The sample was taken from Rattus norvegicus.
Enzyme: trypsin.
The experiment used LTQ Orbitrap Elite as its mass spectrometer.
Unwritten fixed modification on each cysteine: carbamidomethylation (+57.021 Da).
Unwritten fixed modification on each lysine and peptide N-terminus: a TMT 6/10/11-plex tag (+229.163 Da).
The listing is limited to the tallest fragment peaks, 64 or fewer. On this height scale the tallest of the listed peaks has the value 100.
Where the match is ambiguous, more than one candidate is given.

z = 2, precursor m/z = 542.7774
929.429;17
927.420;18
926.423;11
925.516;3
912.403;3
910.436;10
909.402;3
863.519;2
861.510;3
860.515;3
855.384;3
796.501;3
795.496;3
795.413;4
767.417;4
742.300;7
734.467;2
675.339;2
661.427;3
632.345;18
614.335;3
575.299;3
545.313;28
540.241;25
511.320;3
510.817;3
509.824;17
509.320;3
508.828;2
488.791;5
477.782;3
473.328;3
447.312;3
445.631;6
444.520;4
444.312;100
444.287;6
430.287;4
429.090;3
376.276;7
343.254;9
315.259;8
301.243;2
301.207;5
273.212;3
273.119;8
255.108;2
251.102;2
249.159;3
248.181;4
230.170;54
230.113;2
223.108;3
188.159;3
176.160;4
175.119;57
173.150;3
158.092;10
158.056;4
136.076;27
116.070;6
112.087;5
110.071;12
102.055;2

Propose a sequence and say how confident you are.
LSDSYDR - 0.99

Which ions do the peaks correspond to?
112.087 -> immonium R-NH3 | 136.076 -> immonium Y | 158.092 -> y1-NH3 | 175.119 -> y1 | 230.170 -> cleaved tag | 273.119 -> y2-NH3 | 315.259 -> a1 | 343.254 -> b1 | 430.287 -> b2 | 540.241 -> y4 | 545.313 -> b3 | 614.335 -> b4-H2O | 632.345 -> b4 | 742.300 -> y6 | 767.417 -> a5 | 795.413 -> b5 | 910.436 -> b6

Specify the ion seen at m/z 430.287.
The identity of the m/z 430.287 peak is b2: the first 2 residues (LS), charge 1+.